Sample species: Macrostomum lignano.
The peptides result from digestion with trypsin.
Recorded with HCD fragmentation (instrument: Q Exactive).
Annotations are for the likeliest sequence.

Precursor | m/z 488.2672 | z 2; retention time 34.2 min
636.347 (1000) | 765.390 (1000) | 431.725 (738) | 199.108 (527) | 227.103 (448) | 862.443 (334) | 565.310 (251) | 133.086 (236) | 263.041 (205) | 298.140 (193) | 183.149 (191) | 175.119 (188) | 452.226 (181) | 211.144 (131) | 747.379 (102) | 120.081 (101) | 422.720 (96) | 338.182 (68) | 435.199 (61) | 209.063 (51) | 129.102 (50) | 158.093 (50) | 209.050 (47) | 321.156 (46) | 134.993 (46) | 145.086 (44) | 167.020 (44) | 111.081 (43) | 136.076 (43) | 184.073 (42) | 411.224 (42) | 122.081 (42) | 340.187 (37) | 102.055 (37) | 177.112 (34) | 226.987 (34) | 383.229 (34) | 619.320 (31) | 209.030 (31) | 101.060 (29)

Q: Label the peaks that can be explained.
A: y1 +R at 175.12; y2 +Y at 338.18; y3 +N at 452.23; y4 +L at 565.31; y5 +A at 636.35; y6 +E at 765.39; y7 +P at 862.44; y7^2+ at 431.73; b2 +LP at 211.14; b3 +E at 340.19; b4 +A at 411.22; y1-NH3 at 158.09; y2-NH3 at 321.16; y3-NH3 at 435.20; y5-NH3 at 619.32; y6-H2O at 747.38; y7-H2O^2+ at 422.72; a2 at 183.15; a4 at 383.23; internal PE-CO at 199.11; internal PE at 227.10; internal PEA at 298.14; Imm-E at 102.06; Imm-Y at 136.08

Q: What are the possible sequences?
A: LPEALNYR, confident, 99%

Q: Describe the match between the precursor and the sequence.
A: With a calculated m/z of 488.2665, the error comes to +1.3 ppm.

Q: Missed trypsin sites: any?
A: Missed sites: 0.

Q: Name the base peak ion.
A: The peak at m/z 636.347 is the ion y5, which here means the last 5 residues (ALNYR), charge 1+.

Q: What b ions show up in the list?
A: b2, b3 and b4.